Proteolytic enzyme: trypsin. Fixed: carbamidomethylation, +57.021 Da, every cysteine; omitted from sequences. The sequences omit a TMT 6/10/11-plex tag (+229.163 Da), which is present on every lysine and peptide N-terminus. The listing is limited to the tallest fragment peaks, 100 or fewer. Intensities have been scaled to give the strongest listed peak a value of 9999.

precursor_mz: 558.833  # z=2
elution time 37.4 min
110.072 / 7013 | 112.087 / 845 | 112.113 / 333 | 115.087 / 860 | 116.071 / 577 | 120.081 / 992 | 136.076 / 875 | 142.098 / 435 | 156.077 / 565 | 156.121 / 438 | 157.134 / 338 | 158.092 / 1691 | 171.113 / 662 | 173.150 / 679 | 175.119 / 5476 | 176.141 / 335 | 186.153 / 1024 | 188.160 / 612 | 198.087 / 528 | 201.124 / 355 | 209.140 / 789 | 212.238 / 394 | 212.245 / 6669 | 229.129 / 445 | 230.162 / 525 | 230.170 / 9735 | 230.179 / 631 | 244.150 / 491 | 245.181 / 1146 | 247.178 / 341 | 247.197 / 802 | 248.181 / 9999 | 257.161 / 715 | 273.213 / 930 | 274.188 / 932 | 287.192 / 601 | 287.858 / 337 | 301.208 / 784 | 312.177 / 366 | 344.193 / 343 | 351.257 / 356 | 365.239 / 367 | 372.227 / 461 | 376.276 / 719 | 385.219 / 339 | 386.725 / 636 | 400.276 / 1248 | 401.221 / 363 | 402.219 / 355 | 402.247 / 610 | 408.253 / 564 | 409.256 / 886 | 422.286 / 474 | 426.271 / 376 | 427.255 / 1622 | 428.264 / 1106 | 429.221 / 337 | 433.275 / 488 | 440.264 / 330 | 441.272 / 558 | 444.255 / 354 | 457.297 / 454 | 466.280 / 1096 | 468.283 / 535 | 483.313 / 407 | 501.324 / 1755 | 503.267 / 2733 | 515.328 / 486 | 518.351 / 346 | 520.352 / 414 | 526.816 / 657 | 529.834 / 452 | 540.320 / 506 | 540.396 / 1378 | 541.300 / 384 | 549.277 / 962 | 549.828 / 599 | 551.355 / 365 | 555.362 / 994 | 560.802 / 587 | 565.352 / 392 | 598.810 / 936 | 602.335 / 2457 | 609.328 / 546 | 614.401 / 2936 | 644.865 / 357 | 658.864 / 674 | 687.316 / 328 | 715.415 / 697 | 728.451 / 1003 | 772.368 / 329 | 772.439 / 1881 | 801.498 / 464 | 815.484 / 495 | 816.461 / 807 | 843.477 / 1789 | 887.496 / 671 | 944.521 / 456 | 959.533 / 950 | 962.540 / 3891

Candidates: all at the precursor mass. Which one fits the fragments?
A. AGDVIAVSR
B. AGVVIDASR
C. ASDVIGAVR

Selected: C, ASDVIGAVR.

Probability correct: 0.99
Annotation: 175.119: y1 +R; 274.188: y2 +V; 402.247: y4 +GA; 515.328: y5 +I; 614.401: y6 +V; 816.461: y8 +SD; 301.208: b1 +A; 503.267: b3 +SD; 602.335: b4 +V; 715.415: b5 +I; 772.439: b6 +G; 843.477: b7 +A; 158.092: y1-NH3; 257.161: y2-NH3; 385.219: y4-NH3; 273.213: a1; 815.484: a7; 549.828: prec-H2O++; 112.087: imm R-NH3; 230.170: cleaved tag